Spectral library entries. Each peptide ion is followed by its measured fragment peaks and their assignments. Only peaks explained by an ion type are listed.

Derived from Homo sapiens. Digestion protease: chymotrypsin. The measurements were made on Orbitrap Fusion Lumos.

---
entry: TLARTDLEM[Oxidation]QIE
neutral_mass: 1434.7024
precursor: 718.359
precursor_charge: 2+
peaks:
- [101.071, 18, "immonium Q"]
- [102.055, 9, "immonium E"]
- [148.061, 15, "y1"]
- [187.144, 41, "a2"]
- [197.128, 12, "b2-H2O"]
- [215.139, 28, "b2"]
- [261.145, 24, "y2"]
- [450.744, 11, "b8^2"]
- [524.260, 26, "b9^2"]
- [644.825, 12, "b11^2"]
- [658.346, 38, "b6"]
- [771.443, 26, "b7"]
- [900.481, 100, "b8"]
- [1047.513, 60, "b9"]
- [1111.577, 23, "b10-CH4SO"]
- [1147.572, 22, "a10"]
- [1175.582, 54, "b10"]
Match confidence: 99%

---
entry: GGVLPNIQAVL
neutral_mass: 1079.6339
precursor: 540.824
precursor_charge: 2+
peaks:
- [101.071, 2, "immonium Q"]
- [132.102, 39, "y1"]
- [186.124, 11, "a3"]
- [214.119, 100, "b3"]
- [231.171, 15, "y2"]
- [299.172, 7, "internal QAV"]
- [299.209, 20, "a4"]
- [313.188, 5, "internal IQA"]
- [325.188, 30, "internal LPN"]
- [327.204, 18, "b4"]
- [356.193, 2, "internal NIQ"]
- [367.235, 2, "internal GVLP"]
- [412.256, 7, "y4-H2O"]
- [424.259, 2, "b5"]
- [427.231, 3, "internal NIQA"]
- [430.267, 4, "y4"]
- [438.272, 3, "internal LPNI"]
- [453.247, 35, "internal PNIQ"]
- [521.272, 3, "b6-NH3"]
- [524.284, 46, "internal PNIQA"]
- [538.299, 6, "b6"]
- [623.353, 27, "internal PNIQAV"]
- [634.361, 3, "b7-NH3"]
- [651.388, 7, "b7"]
- [754.448, 16, "y7"]
- [762.420, 3, "b8-NH3"]
- [779.443, 6, "b8"]
- [822.487, 5, "a9"]
- [832.472, 3, "b9-H2O"]
- [833.457, 13, "b9-NH3"]
- [850.481, 26, "b9"]
- [867.537, 2, "y8"]
- [932.529, 3, "b10-NH3"]
- [949.549, 4, "b10"]
Match confidence: 99%

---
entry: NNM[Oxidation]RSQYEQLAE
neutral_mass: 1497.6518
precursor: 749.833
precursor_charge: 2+
peaks:
- [101.071, 34, "immonium Q"]
- [102.055, 10, "immonium E"]
- [130.050, 8, "y1-H2O"]
- [136.076, 35, "immonium Y"]
- [148.061, 38, "y1"]
- [157.133, 10, "internal LA-CO"]
- [185.128, 19, "internal LA"]
- [212.066, 10, "b2-NH3"]
- [214.155, 18, "internal QL-CO"]
- [216.098, 8, "internal SQ"]
- [219.098, 52, "y2"]
- [229.093, 17, "b2"]
- [240.098, 26, "internal EQ-H2O"]
- [242.149, 18, "internal QL"]
- [258.109, 21, "internal EQ"]
- [265.117, 8, "internal YE-CO"]
- [293.113, 17, "internal YE"]
- [313.189, 7, "internal QLA"]
- [332.182, 11, "y3"]
- [421.173, 37, "internal QYE"]
- [442.226, 8, "y4-H2O"]
- [447.180, 19, "b7-NH3^2"]
- [455.696, 20, "b7^2"]
- [511.213, 13, "b8-H2O^2"]
- [511.707, 17, "b8-NH3^2"]
- [520.219, 51, "b8^2"]
- [532.226, 15, "b4"]
- [575.243, 21, "b9-H2O^2"]
- [575.735, 23, "b9-NH3^2"]
- [584.246, 90, "b9^2"]
- [619.267, 12, "b5"]
- [626.791, 12, "y10-H2O^2"]
- [632.274, 10, "b10-NH3^2"]
- [640.787, 45, "b10^2"]
- [683.323, 12, "b6-CH4SO"]
- [730.296, 16, "b6-NH3"]
- [747.330, 56, "b6"]
- [882.393, 14, "a7"]
- [893.357, 10, "b7-NH3"]
- [910.385, 60, "b7"]
- [975.435, 37, "b8-CH4SO"]
- [1039.427, 97, "b8"]
- [1103.483, 25, "b9-CH4SO"]
- [1167.483, 100, "b9"]
- [1252.575, 13, "y10-H2O"]
- [1280.580, 26, "b10"]
Match confidence: 99%

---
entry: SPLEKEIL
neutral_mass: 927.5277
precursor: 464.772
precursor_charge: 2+
peaks:
- [102.055, 12, "immonium E"]
- [132.102, 82, "y1"]
- [157.098, 83, "a2"]
- [167.081, 8, "b2-H2O"]
- [185.092, 52, "b2"]
- [245.186, 12, "y2"]
- [280.167, 13, "b3-H2O"]
- [298.178, 10, "b3"]
- [371.230, 22, "internal LEK"]
- [387.189, 14, "internal EKE"]
- [399.223, 8, "b7^2"]
- [421.256, 100, "y7^2"]
- [427.221, 15, "b4"]
- [456.264, 16, "prec-NH3^2"]
- [500.272, 46, "internal LEKE"]
- [502.324, 19, "y4"]
- [555.310, 11, "b5"]
- [597.327, 16, "internal PLEKE"]
- [613.360, 46, "y5-H2O"]
- [631.372, 35, "y5"]
- [666.342, 24, "b6-H2O"]
- [684.357, 58, "b6"]
- [710.409, 21, "internal PLEKEI"]
- [744.450, 40, "y6"]
- [797.449, 26, "b7"]
Match confidence: 99%